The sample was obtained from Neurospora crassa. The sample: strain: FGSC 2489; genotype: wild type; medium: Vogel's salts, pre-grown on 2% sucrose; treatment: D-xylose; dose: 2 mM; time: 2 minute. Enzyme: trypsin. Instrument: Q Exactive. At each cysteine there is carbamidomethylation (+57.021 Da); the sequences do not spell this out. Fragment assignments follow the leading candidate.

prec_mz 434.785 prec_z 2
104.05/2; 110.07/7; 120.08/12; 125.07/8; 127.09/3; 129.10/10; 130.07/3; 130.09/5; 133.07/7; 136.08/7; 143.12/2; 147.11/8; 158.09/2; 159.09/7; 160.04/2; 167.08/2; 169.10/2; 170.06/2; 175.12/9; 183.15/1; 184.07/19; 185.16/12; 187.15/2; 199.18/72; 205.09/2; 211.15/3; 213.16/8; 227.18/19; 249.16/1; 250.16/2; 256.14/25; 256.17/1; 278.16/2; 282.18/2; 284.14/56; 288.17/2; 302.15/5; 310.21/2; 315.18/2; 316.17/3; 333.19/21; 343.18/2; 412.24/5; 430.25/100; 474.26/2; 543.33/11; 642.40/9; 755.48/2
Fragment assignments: 147.11 -> y(1) | 333.19 -> y(2) | 430.25 -> y(3) | 543.33 -> y(4) | 642.40 -> y(5) | 755.48 -> y(6) | 227.18 -> b(2) | 129.10 -> y(1)-H2O | 130.09 -> y(1)-NH3 | 315.18 -> y(2)-H2O | 316.17 -> y(2)-NH3 | 412.24 -> y(3)-H2O | 199.18 -> a(2) | 183.15 -> IP-CO internal | 185.16 -> IV-CO internal | 211.15 -> IP internal | 213.16 -> IV internal | 256.14 -> PW-CO internal | 284.14 -> PW internal | 310.21 -> VIP internal | 159.09 -> immonium W
Possible sequences:
#1 LIVIPWK [99%]
Modifications: none
Calculated monoisotopic mass: 867.5582 Da
Intensity explained: 77%
Cleavages seen: 6 of 6
Taxon: Neurospora crassa
Neutral mass: 867.555 Da